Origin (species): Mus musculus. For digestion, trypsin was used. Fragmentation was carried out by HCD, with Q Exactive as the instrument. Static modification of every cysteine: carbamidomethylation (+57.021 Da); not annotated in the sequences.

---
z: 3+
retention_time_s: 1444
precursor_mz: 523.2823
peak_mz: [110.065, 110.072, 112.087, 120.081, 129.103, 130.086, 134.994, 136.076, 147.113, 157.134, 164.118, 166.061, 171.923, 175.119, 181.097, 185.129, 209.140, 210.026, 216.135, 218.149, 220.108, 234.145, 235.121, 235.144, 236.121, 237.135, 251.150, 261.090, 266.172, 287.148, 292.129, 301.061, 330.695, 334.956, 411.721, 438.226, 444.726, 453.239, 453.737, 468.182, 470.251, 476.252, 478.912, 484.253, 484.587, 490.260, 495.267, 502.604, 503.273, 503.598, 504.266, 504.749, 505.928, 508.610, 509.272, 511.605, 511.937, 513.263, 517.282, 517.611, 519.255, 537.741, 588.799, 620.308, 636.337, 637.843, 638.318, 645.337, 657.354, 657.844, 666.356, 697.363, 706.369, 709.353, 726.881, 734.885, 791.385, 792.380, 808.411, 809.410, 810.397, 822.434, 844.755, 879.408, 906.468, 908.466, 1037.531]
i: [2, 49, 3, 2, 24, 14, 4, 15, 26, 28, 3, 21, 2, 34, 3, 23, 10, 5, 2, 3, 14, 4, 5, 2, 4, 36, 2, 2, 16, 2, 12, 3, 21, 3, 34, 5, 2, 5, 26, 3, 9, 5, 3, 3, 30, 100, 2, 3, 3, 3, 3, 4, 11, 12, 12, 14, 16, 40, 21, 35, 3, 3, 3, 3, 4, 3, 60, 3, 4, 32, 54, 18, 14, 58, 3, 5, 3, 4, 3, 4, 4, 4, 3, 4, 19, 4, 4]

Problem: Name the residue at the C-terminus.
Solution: R, arginine.

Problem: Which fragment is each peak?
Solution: 110.065 [b2-H2O++]; 110.072 [imm. H]; 112.087 [imm. R-NH3]; 175.119 [y1]; 209.140 [a2]; 237.135 [b2]; 266.172 [y4++]; 330.695 [y5++]; 490.260 [y12+++]; 517.282 [precursor-H2O+++]; 517.611 [precursor-NH3+++]; 519.255 [b9++]; 637.843 [y10++]; 657.354 [y11-H2O++]; 657.844 [y11-NH3++]; 666.356 [y11++]; 697.363 [b12++]; 734.885 [y12++]; 908.466 [b8]

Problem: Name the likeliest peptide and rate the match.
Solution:
#1 VHGERTVEETVRR 0.99